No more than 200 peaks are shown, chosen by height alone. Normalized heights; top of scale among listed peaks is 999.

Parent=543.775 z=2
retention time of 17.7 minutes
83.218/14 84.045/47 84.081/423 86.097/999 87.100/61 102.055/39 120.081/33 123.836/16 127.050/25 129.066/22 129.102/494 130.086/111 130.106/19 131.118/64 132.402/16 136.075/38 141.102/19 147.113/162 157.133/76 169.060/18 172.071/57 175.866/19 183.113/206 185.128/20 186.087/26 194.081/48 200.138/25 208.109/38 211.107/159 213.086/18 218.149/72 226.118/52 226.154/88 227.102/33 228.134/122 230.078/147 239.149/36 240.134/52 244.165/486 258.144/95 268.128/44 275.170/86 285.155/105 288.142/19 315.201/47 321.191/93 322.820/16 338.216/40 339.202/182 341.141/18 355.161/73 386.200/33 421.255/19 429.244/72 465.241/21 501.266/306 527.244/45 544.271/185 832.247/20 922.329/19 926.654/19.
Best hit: KEQEQEAPK (prob. 75%) / LNGVSDPEQK (prob. 15%)
Different peptides fit this precursor.
Measured neutral mass: 1085.535 Da
Peak labels, taking the likeliest candidate: {"129.102": "y(1)-18", "244.165": "y(2)", "84.081": "imm(K-17)", "147.113": "y(1)", "130.086": "y(1)-17", "258.144": "b(2)", "226.154": "y(2)-18", "240.134": "b(2)-18", "84.045": "imm(E-18)", "315.201": "y(3)", "102.055": "imm(E)", "386.200": "b(3)", "130.106": "y(1)-18 iso1"}

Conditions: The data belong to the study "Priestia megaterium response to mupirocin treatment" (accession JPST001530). Species sampled: Priestia megaterium NBRC 15308 = ATCC 14581. The study examines the expression of two isoleucyl-tRNA synthetase genes (ileS1, constitutive; ileS2, stress-induced and conferring mupirocin resistance) in Priestia megaterium. Cells were grown under control conditions and with mupirocin, and their proteomes were analysed. Sample details: strain: NBRC 15308 (ATCC 14581). enzyme=trypsin. Measurements were performed with Q Exactive as the instrument.